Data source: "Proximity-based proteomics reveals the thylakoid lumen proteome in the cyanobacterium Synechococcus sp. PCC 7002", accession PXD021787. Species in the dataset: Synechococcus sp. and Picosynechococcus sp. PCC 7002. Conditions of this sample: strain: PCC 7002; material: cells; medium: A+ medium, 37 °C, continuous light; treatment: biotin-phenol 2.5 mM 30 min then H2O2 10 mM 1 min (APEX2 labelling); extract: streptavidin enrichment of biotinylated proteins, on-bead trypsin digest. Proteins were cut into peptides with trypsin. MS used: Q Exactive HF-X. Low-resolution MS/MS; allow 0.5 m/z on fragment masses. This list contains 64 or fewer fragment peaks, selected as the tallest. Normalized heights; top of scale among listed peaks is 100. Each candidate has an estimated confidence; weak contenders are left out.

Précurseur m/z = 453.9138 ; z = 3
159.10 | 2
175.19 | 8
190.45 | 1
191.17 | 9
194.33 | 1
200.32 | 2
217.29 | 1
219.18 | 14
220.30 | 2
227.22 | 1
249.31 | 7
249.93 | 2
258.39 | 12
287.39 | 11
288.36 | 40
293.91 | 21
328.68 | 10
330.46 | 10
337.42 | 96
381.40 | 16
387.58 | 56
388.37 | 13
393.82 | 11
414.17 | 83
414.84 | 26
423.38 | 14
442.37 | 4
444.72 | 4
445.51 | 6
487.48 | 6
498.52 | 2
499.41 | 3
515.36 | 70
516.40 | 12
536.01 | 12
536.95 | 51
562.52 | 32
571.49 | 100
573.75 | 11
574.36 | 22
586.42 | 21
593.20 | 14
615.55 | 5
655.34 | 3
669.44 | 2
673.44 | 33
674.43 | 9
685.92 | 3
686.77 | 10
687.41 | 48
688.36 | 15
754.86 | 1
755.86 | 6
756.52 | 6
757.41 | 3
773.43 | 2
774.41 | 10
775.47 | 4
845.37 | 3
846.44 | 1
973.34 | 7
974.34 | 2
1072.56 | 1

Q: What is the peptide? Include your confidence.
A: FAPEEISAQVLR
Estimated confidence: high

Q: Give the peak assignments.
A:
175.19,y1 +R
288.36,y2 +L
515.36,y4 +QV
258.39,y4^2+
586.42,y5 +A
293.91,y5^2+
673.44,y6 +S
337.42,y6^2+
393.82,y7^2+ +I
571.49,y10^2+ +PEE
219.18,b2 +FA
574.36,b5 +PEE
687.41,b6 +I
774.41,b7 +S
845.37,b8 +A
423.38,b8^2+
487.48,b9^2+ +Q
1072.56,b10 +V
536.95,b10^2+
593.20,b11^2+ +L
562.52,y10-H2O^2+
669.44,b6-H2O
414.17,b8-H2O^2+
191.17,a2
387.58,b7^2+ or y3
516.40,y4 M+1
674.43,y6 M+1
688.36,b6 M+1
775.47,b7 M+1
846.44,b8 M+1

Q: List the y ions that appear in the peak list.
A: y1, y2, y4, y5, y6, y7 and y10.

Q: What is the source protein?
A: Chaperone protein DnaK (dnaK, A0ABT6F1E4, Candidatus Synechococcus), residues 109 to 120.